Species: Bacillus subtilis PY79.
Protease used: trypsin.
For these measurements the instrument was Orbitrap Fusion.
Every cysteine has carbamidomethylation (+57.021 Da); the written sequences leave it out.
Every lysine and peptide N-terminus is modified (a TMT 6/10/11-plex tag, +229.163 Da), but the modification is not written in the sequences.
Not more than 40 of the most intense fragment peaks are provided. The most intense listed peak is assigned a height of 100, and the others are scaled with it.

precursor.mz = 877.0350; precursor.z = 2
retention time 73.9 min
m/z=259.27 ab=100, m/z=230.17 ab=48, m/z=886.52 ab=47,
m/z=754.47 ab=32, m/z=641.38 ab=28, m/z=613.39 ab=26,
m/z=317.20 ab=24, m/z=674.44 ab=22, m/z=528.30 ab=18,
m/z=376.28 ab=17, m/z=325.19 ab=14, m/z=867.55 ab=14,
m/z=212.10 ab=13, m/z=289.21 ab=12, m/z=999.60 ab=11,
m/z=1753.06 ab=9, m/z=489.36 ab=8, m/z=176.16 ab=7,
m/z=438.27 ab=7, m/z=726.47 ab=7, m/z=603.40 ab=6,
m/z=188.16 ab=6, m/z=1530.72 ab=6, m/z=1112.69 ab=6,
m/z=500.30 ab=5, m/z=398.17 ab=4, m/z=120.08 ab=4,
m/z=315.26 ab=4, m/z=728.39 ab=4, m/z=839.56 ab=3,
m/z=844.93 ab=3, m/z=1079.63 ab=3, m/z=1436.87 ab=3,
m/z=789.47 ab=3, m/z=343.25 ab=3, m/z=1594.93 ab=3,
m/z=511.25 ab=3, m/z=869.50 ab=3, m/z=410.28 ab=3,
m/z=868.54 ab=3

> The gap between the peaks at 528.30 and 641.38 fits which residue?
With a residue mass of 113.08, leucine or isoleucine (L/I) matches the gap of 113.08.

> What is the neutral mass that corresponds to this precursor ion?
That works out to 1752.055 Da: (m/z − 1.00728) × 2.

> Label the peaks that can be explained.
376.28 y1
489.36 y2
603.40 y3
674.44 y4
789.47 y5
886.52 y6
999.60 y7
500.30 y7++
1112.69 y8
613.39 y9++
1436.87 y11
317.20 b1
528.30 b3
641.38 b4
754.47 b5
867.55 b6
1079.63 b8
869.50 y6-NH3
289.21 a1
726.47 a5
839.56 a6
1753.06 p
212.10 int PN
325.19 int PNI
398.17 int PDAN
438.27 int PNIL
511.25 int PDANL
230.17 whole tag

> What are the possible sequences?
{"SPNILLPDANLK": "99%"}

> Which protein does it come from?
Putative aldehyde dehydrogenase DhaS (dhaS, O34660), residues 271 to 282.

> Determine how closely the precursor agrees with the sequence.
The calculated m/z comes out at 877.0348, for an error of +0.2 ppm.

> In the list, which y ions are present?
y1, y2, y3, y4, y5, y6, y7, y8, y9 and y11.

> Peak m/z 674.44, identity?
The identity of the m/z 674.44 peak is y4: the last 4 residues (ANLK), charge 1+.